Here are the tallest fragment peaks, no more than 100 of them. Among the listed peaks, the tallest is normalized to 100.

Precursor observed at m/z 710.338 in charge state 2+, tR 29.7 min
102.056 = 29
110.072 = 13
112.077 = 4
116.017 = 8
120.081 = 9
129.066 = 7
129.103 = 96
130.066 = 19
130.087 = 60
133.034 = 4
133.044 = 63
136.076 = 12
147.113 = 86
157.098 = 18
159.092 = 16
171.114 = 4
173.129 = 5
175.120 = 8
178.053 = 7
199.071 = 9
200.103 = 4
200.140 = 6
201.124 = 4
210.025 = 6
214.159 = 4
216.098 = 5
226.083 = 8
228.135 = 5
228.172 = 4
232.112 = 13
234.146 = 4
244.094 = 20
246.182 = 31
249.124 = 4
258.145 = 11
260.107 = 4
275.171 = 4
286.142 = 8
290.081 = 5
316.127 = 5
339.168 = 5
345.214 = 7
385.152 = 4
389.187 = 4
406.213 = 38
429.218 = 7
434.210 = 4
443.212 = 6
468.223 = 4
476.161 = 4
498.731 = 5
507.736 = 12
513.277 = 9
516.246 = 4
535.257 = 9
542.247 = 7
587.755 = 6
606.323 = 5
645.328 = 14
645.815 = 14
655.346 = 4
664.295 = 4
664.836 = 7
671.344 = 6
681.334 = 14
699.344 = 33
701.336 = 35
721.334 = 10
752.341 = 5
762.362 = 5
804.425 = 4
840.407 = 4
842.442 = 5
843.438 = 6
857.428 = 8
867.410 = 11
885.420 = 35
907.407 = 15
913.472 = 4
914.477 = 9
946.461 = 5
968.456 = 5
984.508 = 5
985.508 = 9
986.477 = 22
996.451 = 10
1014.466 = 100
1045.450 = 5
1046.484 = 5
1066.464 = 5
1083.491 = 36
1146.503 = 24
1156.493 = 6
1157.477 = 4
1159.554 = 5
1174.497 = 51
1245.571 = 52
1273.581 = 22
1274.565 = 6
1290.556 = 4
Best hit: ENLRGEWEC[+57.0215]VK
Posterior probability: 99%
Also possible: none
Modifications: carbamidomethylation on C9
Calculated monoisotopic mass: 1418.6612 Da
Bond coverage: 8 of 10
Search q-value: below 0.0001
Protein: Protein transport protein SEC13 (FUG_LOCUS306136, A0A4E9E917)
Position in protein: 291-301
Protein's organism: Gibberella zeae
Neutral mass: 1418.661 Da
Residues whose order the peaks leave open: L3-R4, G5-E6
Explained peaks:
1014.47	b8
129.10	y1-H2O
147.11	y1
133.04	imm. C(cam)
130.09	y1-NH3
1245.57	a10
1174.50	b9
406.21	y3
701.34	p-H2O^2
885.42	b7
699.34	b6
246.18	y2
102.06	a1
1146.50	a9
1273.58	b10
986.48	a8
244.09	b2
159.09	imm. W
907.41	y7
645.82	y10^2
681.33	b6-H2O
232.11	int C[+57.0215]V-CO
507.74	b8^2
867.41	b7-H2O
721.33	y5
996.45	b8-H2O
535.26	y4
513.28	b4
857.43	a7
226.08	b2-H2O
671.34	a6
1156.49	b9-H2O
443.21	b7^2
587.76	b9^2
200.14	int NL-CO
290.08	int EC[+57.0215]
228.14	int NL
1046.48	y8-NH3
1159.55	y9-NH3
216.10	a2
498.73	b8-H2O^2
339.17	b3-H2O
260.11	int C[+57.0215]V
389.19	y3-NH3
476.16	int WEC[+57.0215]
228.17	y2-H2O
1157.48	b9-NH3
434.21	b7-H2O^2
Probably mixed in: GVEFAATSHLEQK (2+), giving b2 157.10, y2 275.17, b3 286.14, y7 842.44, y8 913.47, y9 984.51

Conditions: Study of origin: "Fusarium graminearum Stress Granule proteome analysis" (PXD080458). The sample originates from Fusarium graminearum. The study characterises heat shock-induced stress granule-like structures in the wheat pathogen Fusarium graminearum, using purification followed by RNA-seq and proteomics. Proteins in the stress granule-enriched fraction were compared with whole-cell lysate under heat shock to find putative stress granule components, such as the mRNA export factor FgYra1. Conditions of this sample: extract: stress granule-enriched fraction. Protease used: trypsin. Recorded on Q Exactive.